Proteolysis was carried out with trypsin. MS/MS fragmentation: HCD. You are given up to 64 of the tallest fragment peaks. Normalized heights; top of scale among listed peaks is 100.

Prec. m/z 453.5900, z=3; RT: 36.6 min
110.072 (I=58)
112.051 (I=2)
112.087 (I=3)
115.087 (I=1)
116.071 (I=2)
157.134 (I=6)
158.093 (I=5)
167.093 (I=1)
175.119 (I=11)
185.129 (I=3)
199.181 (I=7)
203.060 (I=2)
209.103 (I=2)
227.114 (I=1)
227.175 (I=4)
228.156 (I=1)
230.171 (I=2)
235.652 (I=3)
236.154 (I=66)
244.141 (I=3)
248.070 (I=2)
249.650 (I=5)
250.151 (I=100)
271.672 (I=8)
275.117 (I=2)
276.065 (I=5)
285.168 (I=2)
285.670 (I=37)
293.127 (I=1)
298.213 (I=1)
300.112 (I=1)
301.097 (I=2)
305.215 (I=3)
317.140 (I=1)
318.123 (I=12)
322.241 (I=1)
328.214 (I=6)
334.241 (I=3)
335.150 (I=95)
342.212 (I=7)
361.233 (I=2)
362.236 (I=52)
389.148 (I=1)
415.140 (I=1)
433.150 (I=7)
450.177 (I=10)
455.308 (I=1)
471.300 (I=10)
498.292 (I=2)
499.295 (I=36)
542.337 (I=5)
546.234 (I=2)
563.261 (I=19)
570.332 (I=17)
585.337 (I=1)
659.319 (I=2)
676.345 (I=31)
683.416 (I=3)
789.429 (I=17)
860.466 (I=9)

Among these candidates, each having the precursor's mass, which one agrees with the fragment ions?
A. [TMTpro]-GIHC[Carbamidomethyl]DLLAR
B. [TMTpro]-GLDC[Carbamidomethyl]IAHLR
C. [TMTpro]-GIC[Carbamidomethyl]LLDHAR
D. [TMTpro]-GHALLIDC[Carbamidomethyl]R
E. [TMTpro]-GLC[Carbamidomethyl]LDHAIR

The answer is D.

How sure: 99%
Peaks accounted for: 110.07 = H immonium | 112.09 = R-NH3 immonium | 157.13 = int AL-CO | 158.09 = y1-NH3 | 175.12 = y1 | 185.13 = int AL | 199.18 = int LL-CO | 209.10 = int HA | 227.18 = int LL | 248.07 = int DC[Carbamidomethyl]-CO | 250.15 = b2++ | 276.07 = int DC[Carbamidomethyl] | 285.67 = b3++ | 298.21 = int ALL | 305.22 = intact tag | 317.14 = y2-H2O | 318.12 = y2-NH3 | 334.24 = a1 | 335.15 = y2 | 342.21 = b4++ | 362.24 = b1 | 389.15 = int IDC[Carbamidomethyl] | 433.15 = y3-NH3 | 450.18 = y3 | 471.30 = a2 | 499.30 = b2 | 542.34 = a3 | 546.23 = y4-NH3 | 563.26 = y4 | 570.33 = b3 | 659.32 = y5-NH3 | 676.35 = y5 | 683.42 = b4 | 789.43 = y6 | 860.47 = y7